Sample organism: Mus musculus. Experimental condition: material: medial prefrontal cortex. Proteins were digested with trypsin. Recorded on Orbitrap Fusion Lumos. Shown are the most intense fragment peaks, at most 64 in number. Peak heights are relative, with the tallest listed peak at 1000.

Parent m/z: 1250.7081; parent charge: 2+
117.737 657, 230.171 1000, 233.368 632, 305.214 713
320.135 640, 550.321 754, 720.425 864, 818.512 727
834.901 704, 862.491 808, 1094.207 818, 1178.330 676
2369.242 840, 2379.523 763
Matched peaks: [(550.321, "b3"), (720.425, "b5"), (862.491, "b7"), (305.214, "intact tag")]
Candidate: (tmtpro)-SGTGIAAMSVMRPELIMK(tmtpro)
Est. probability: 0.60